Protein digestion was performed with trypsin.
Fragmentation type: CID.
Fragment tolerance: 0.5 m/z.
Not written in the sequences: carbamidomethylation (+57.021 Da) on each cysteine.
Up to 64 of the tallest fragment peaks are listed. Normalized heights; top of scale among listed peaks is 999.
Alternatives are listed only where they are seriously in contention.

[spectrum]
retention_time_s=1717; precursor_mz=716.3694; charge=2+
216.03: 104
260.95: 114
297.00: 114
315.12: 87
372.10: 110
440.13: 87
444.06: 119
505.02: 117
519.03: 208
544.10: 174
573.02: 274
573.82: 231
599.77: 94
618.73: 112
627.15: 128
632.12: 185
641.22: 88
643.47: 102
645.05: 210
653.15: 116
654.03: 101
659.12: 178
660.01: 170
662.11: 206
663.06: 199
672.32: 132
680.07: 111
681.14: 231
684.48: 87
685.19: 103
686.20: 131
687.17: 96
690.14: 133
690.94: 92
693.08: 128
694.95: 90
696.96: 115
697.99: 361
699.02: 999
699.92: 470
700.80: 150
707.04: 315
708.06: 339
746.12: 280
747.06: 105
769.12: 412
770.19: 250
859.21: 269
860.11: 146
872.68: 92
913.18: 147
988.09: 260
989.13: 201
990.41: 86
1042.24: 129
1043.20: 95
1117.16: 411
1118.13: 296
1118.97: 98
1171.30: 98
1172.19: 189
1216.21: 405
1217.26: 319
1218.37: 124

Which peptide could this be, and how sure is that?
SKVEELNLEENK
Confidence: near certain
Runners-up: none

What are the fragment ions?
1117.16 (y9), 1216.21 (y10), 708.06 (precursor-NH3++), 1217.26 (y10 isotope), 707.04 (precursor-H2O++), 1118.13 (y9 isotope), 746.12 (y6), 573.02 (b5), 859.21 (y7), 519.03 (y4), 632.12 (y5), 913.18 (b8), 860.11 (y7 isotope), 686.20 (b6), 1042.24 (b9), 444.06 (b4), 297.00 (b3-H2O), 260.95 (y2), 747.06 (y6 isotope), 216.03 (b2), 1171.30 (b10), 1043.20 (b9 isotope), 315.12 (b3)

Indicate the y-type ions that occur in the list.
y2, y4, y5, y6, y7, y9 and y10.

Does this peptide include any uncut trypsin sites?
1 altogether: after K2.